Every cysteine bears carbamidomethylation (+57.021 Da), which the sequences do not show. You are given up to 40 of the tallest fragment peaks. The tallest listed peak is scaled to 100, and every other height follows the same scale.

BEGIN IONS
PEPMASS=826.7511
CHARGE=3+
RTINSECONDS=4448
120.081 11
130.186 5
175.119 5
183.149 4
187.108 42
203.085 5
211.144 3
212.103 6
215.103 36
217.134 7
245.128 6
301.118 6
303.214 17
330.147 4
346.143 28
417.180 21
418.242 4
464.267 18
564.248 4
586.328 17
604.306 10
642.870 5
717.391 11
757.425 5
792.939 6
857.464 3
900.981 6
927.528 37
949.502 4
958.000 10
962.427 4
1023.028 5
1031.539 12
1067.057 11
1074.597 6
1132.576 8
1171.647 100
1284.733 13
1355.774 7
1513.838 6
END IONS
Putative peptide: DVMAFNSEAGTALPFPIIADDKR, confident, 99%
Formula: C110H172N28O35S
Calculated mass: 2477.2261 Da
Precursor error: +2.2 ppm
Explained intensity: 95%
Backbone bonds with an ion: 18 of 22
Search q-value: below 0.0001
Measured neutral mass: 2477.231 Da
Fragment annotation:
- 120.081: Imm-F
- 175.119: y1
- 183.149: int LP-CO
- 187.108: a2
- 203.085: int MA
- 211.144: int LP
- 215.103: b2
- 217.134: int PF-CO
- 245.128: int PF
- 303.214: y2
- 346.143: b3
- 417.180: b4
- 418.242: y3
- 464.267: y8²⁺
- 564.248: b5
- 586.328: y10²⁺
- 604.306: y5
- 642.870: y11²⁺
- 717.391: y6
- 757.425: y14²⁺
- 792.939: y15²⁺
- 857.464: y16²⁺
- 900.981: y17²⁺
- 927.528: y8
- 958.000: y18²⁺
- 1023.028: y19-NH3²⁺
- 1031.539: y19²⁺
- 1067.057: y20²⁺
- 1074.597: y9
- 1132.576: y21²⁺
- 1171.647: y10
- 1284.733: y11
- 1355.774: y12
- 1513.838: y14

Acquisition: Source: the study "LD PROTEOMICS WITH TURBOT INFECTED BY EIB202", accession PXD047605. Sample source (organism): Scophthalmus maximus. Sample conditions: material: liver lipid droplets; time: 48 hours post-injection; treatment: PBS injection (control). Proteins were proteolysed with trypsin. The fragmentation method was HCD, and the measurements were made on Q Exactive HF.